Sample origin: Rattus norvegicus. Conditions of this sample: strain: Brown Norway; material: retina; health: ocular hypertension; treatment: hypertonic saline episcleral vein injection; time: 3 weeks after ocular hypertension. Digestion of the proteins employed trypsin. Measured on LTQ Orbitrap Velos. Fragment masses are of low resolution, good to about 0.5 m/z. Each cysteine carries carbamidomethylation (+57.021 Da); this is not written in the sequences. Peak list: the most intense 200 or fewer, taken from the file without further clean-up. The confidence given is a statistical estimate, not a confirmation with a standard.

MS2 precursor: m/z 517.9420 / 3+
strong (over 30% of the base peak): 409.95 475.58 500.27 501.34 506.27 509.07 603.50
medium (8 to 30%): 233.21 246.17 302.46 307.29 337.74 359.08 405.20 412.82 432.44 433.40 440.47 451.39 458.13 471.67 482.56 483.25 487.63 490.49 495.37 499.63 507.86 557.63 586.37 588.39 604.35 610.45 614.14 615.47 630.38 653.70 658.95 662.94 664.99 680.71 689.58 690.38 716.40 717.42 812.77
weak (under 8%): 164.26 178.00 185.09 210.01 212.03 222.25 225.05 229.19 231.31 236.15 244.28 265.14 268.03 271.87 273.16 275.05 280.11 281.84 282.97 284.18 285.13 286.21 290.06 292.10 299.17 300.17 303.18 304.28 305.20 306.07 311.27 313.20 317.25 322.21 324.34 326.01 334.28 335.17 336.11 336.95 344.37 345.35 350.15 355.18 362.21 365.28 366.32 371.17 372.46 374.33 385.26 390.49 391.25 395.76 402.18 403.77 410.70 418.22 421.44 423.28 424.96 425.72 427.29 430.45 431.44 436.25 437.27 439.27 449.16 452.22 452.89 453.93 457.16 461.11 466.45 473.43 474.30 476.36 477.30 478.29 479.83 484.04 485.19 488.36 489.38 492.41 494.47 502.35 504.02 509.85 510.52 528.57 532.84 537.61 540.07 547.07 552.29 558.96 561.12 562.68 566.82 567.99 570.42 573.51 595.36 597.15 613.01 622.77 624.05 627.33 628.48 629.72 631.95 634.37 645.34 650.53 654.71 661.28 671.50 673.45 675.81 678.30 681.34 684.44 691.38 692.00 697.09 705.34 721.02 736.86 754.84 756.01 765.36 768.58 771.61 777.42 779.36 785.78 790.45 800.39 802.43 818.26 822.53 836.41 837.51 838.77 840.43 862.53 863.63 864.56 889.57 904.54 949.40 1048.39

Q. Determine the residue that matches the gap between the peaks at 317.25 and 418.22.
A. The observed gap, 100.97, agrees with the residue mass of threonine (T), 101.05.

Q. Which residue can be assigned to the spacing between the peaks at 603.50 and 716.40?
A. With a residue mass of 113.08, leucine or isoleucine (L/I) matches the gap of 112.90.

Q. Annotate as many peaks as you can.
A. y2 246.17, y4 488.36, y5 603.50, y5++ 302.46, y6 716.40, y7++ 432.44, y8++ 483.25, b3 317.25, b4 418.22, b6 588.39, b9++ 475.58, y5-NH3 586.37, b5-NH3 500.27, b8-H2O++ 409.95, y3 or y6++ 359.08, b13++ or b7 689.58, b5-NH3 M+1 501.34, y6 M+1 717.42

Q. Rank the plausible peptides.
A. TSQTVATFLDELAR (0.90)

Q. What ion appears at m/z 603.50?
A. m/z 603.50, ion y5, the last 5 residues (DELAR), charge 1+.

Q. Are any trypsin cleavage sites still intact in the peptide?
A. No.